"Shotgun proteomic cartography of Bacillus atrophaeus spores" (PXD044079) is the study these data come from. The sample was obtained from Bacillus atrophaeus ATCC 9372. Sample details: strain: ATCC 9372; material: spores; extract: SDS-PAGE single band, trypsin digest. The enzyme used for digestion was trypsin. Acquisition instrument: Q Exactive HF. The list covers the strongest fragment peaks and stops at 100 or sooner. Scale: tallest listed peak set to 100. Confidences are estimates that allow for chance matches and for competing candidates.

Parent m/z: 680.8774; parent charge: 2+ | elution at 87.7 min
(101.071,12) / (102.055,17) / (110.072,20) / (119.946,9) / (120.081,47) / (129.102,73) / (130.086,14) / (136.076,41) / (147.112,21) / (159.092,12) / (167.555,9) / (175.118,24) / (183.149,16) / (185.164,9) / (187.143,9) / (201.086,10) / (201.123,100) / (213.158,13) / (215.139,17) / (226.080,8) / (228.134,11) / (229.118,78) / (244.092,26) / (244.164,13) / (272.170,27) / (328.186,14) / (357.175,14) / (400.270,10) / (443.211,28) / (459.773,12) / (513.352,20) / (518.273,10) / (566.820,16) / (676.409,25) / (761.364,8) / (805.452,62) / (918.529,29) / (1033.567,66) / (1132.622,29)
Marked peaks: 175.118 -> y_1+, 272.170 -> y_2+, 400.270 -> y_3+, 513.352 -> y_4+, 676.409 -> y_5+, 805.452 -> y_6+, 918.529 -> y_7+, 459.773 -> y_7++, 1033.567 -> y_8+, 1132.622 -> y_9+, 566.820 -> y_9++, 229.118 -> b_2+, 328.186 -> b_3+, 443.211 -> b_4+, 201.123 -> a_2+, 185.164 -> int(IV-CO), 213.158 -> int(IV), 102.055 -> imm. E, 136.076 -> imm. Y
Peptide matches:
1. DIVDIEYIKPR, probability 99%
Formula: C62H101N15O19; Bonds covered: 9 of 10; Protein: YIEGIA domain-containing protein (BATR1942_09300, A0ABN3ZDC6); Location: 158-168; Taxon: Bacillus atrophaeus; Measured neutral mass: 1359.740 Da